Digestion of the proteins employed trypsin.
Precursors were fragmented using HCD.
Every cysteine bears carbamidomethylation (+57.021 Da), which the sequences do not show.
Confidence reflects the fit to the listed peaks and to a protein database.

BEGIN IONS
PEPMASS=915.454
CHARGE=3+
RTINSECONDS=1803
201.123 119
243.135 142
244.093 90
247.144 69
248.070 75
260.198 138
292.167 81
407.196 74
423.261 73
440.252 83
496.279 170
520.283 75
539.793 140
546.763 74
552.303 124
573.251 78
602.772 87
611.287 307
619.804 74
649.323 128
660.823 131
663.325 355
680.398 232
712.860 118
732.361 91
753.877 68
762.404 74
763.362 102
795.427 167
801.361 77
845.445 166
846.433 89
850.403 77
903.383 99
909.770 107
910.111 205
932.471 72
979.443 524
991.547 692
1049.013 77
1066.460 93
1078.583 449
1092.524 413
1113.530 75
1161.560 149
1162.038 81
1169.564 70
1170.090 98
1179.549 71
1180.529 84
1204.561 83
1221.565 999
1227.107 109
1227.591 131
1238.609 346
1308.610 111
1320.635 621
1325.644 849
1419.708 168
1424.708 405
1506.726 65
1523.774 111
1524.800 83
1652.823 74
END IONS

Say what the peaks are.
[(1221.565, "b_10"), (1325.644, "y_11"), (991.547, "y_8"), (1320.635, "b_11"), (979.443, "b_8"), (1078.583, "y_9"), (1092.524, "b_9"), (1424.708, "y_12"), (663.325, "y_11^2"), (1238.609, "y_10"), (611.287, "b_10^2"), (680.398, "y_5"), (910.111, "parent-NH3^3 iso1"), (496.279, "y_8^2"), (1419.708, "b_12"), (795.427, "y_6"), (1161.560, "b_20^2"), (243.135, "internal LE"), (539.793, "y_9^2"), (260.198, "y_2"), (660.823, "b_11^2"), (649.323, "b_5"), (552.303, "y_4"), (712.860, "y_12^2"), (1308.610, "y_22^2"), (1523.774, "y_13"), (1227.107, "y_21^2"), (909.770, "parent-NH3^3"), (763.362, "b_6"), (732.361, "internal PVDKEY"), (244.093, "internal EN"), (602.772, "b_10-NH3^2"), (440.252, "internal PVDK"), (292.167, "b_2"), (850.403, "b_7"), (248.070, "internal SC"), (520.283, "b_4"), (762.404, "y_13^2"), (1652.823, "y_14"), (619.804, "y_10^2"), (407.196, "b_3"), (546.763, "b_9^2"), (423.261, "y_3"), (1169.564, "y_20^2"), (753.877, "b_13^2"), (1506.726, "b_13")]

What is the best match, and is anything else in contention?
KYDLENSELEVVSCSPVDKEYIK, 99%